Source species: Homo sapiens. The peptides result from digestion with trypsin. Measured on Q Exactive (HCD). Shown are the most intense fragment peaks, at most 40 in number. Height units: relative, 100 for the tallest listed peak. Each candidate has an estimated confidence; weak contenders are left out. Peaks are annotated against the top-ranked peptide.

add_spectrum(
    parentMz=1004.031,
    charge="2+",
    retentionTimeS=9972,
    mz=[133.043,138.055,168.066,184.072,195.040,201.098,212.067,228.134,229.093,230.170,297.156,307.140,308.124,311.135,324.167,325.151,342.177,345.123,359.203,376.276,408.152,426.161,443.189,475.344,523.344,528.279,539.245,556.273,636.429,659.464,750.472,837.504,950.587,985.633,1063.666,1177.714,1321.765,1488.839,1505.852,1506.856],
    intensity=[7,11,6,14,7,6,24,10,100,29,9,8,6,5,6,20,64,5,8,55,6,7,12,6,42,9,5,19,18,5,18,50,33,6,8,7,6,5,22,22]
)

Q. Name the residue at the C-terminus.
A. Residue: lysine (K).

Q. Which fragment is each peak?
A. 376.276 is y1 +K[TMT6plex], 523.344 is y2 +F, 636.429 is y3 +L, 750.472 is y4 +N, 837.504 is y5 +S, 950.587 is y6 +I, 1063.666 is y7 +I, 1177.714 is y8 +N, 1321.765 is y10 +GS, 1505.852 is y12 +PS, 229.093 is b2 +NN, 342.177 is b3 +L, 1488.839 is y12-NH3, 212.067 is b2-NH3, 324.167 is b3-H2O, 325.151 is b3-NH3, 201.098 is a2, 228.134 is int(NL), 345.123 is int(C[Carbamidomethyl]PS), 443.189 is int(PSGSN), 556.273 is int(PSGSNI), 133.043 is imm(C(cam)), 230.170 is whole tag, 1506.856 is y12 isotope

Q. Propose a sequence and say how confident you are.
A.
* NNLC[Carbamidomethyl]PSGSNIISNLFK[TMT6plex] (99%)